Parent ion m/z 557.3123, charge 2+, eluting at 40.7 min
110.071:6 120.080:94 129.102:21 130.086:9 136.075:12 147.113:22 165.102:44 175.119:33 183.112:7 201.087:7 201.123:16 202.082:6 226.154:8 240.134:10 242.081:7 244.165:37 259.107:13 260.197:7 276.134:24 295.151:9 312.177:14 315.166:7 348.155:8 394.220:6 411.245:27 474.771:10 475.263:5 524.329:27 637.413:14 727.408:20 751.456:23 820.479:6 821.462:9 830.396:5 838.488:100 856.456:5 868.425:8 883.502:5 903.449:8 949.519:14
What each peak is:
Imm-H 110.071
Imm-F 120.080
y1 175.119
internal SN 202.082
b2-NH3 259.107
b2 276.134
y2-NH3 295.151
y2 312.177
internal SNL 315.166
y3-NH3 394.220
y3 411.245
y8-H2O²⁺ 474.771
y8-NH3²⁺ 475.263
y4 524.329
y5 637.413
y6 751.456
y7-H2O 820.479
y7-NH3 821.462
y7 838.488
y8-NH3 949.519
Peptide call: FQSNLIVHR
Posterior probability: 99%
PTMs: none
Formula: C50H80N16O13
Calculated monoisotopic mass: 1112.6091 Da
Protein: B-cell lymphoma/leukemia 11B (BCL11B, Q9C0K0)
Location: 438-446
Protein's organism: Homo sapiens
Order taken from the database: F1-Q2

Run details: The sample was obtained from Homo sapiens. Conditions of this sample: clinical group: histologically normal; time: adult; material: CD8+ T cells; extract: SDS-PAGE gel protein fractionation; method: gel fractionation, LTQ Orbitrap Elite; fraction: 08. Proteolysis was carried out with trypsin. Peptides were fragmented with HCD.